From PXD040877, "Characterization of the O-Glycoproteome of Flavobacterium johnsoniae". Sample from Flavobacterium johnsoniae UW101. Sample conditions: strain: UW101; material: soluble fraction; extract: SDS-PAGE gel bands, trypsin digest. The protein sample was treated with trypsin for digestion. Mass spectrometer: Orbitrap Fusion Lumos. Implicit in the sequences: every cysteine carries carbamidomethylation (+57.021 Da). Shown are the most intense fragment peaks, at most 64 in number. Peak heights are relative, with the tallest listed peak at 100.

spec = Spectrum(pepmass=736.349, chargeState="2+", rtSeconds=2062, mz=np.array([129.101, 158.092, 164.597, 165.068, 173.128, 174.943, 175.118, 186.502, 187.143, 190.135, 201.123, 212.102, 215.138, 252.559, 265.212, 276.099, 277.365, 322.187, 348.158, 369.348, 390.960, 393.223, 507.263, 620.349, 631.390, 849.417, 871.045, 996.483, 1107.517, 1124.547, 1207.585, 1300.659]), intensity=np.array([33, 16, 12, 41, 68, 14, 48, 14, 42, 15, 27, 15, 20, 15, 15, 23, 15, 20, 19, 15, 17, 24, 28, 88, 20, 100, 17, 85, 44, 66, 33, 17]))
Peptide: SIM[Oxidation]QFNDINAFR
ID confidence: almost certain, 99%
PTMs: oxidation on M3
Formula: C64H98N18O20S
Explained intensity: 67%
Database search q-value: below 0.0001
From protein: Sulfatase (Fjoh_5023, A5F9U6)
Residues: 574-585
Stretches of unproven order: S1-I2, N6-D7
Peak assignments: 158.092 is y1-NH3+, 173.128 is a2+, 175.118 is y1+, 201.123 is b2+, 276.099 is internal M[Oxidation]Q, 322.187 is y2+, 348.158 is b3+, 393.223 is y3+, 507.263 is y4+, 620.349 is y5+, 849.417 is y7+, 996.483 is y8+, 1107.517 is y9-NH3+, 1124.547 is y9+, 1207.585 is y10-CH4SO+